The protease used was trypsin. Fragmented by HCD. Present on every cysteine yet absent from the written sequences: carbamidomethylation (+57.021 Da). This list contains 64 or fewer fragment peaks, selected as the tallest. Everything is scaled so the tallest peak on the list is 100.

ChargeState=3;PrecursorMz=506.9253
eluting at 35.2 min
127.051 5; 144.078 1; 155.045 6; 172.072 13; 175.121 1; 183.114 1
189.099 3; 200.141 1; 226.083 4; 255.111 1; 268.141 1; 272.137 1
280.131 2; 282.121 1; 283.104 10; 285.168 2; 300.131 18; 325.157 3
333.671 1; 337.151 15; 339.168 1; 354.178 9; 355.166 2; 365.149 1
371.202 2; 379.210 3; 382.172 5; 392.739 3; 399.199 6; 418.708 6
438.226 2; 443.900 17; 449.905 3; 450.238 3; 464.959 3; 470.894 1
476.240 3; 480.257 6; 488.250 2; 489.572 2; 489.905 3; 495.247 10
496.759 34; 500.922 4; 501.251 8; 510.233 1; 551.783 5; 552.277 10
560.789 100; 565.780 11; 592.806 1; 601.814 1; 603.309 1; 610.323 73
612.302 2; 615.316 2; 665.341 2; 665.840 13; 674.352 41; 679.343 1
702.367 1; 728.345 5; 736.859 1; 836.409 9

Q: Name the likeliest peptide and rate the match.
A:
1) GNQVQRPQMTFGR, 99%

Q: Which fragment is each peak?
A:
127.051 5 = n/a; 144.078 1 = a(2); 155.045 6 = b(2)-17; 172.072 13 = b(2); 175.121 1 = y(1); 183.114 1 = n/a
189.099 3 = n/a; 200.141 1 = n/a; 226.083 4 = n/a; 255.111 1 = n/a; 268.141 1 = n/a; 272.137 1 = a(3)
280.131 2 = n/a; 282.121 1 = b(3)-18; 283.104 10 = b(3)-17; 285.168 2 = QR internal; 300.131 18 = b(3); 325.157 3 = n/a
333.671 1 = b(6)-17(2+); 337.151 15 = n/a; 339.168 1 = n/a; 354.178 9 = n/a; 355.166 2 = n/a; 365.149 1 = n/a
371.202 2 = a(4); 379.210 3 = y(3); 382.172 5 = b(4)-17; 392.739 3 = n/a; 399.199 6 = b(4); 418.708 6 = y(7)(2+)
438.226 2 = n/a; 443.900 17 = n/a; 449.905 3 = y(11)(3+); 450.238 3 = y(11)(3+)+i; 464.959 3 = n/a; 470.894 1 = n/a
476.240 3 = n/a; 480.257 6 = y(4); 488.250 2 = y(8)-17(2+); 489.572 2 = n/a; 489.905 3 = n/a; 495.247 10 = n/a
496.759 34 = y(8)(2+); 500.922 4 = parent-18(3+); 501.251 8 = parent-17(3+); 510.233 1 = b(5)-17; 551.783 5 = y(9)-18(2+); 552.277 10 = y(9)-17(2+)
560.789 100 = y(9)(2+); 565.780 11 = n/a; 592.806 1 = n/a; 601.814 1 = y(10)-17(2+); 603.309 1 = n/a; 610.323 73 = y(10)(2+)
612.302 2 = n/a; 615.316 2 = n/a; 665.341 2 = n/a; 665.840 13 = y(11)-17(2+); 674.352 41 = y(11)(2+); 679.343 1 = n/a
702.367 1 = n/a; 728.345 5 = n/a; 736.859 1 = n/a; 836.409 9 = y(7)